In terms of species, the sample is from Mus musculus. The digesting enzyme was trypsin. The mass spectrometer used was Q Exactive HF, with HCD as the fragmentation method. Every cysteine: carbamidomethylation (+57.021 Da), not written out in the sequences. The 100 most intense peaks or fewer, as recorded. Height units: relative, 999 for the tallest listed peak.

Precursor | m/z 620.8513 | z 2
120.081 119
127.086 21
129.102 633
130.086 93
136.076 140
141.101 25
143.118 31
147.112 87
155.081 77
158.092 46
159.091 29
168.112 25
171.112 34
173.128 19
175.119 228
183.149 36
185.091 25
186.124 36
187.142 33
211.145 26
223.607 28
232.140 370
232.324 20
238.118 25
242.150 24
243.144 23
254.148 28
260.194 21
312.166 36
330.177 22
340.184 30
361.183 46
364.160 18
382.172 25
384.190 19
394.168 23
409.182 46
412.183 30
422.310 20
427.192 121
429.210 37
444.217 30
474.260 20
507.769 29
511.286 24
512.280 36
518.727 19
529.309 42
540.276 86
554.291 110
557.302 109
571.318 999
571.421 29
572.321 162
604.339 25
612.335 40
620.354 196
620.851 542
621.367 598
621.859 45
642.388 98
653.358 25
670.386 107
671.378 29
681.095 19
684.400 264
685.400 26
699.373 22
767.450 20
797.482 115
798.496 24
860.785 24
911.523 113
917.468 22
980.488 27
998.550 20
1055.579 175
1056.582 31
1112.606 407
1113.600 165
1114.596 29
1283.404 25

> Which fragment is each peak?
158.092  y1-17
168.112  b2-18
175.119  y1
183.149  int(IP-28)
186.124  b2
211.145  int(IP)
232.140  y2
243.144  b3
312.166  b4-18
330.177  b4
340.184  int(PLE)
361.183  y3
427.192  b5-17
444.217  b5
474.260  y4
529.309  a6
540.276  b6-17
554.291  y5-17
557.302  b6
571.318  y5
572.321  y5 isotope
612.335  precursor-17(2+)
620.851  precursor(2+)
642.388  a7
653.358  b7-17
670.386  b7
684.400  y6
685.400  y6 isotope
767.450  b8
797.482  y7
911.523  y8
998.550  y9
1055.579  y10
1056.582  y10 isotope
1112.606  y11
1113.600  y11 isotope
1114.596  y11 2nd isotope

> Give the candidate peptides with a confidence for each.
KGGSNLIPLEGR, almost certain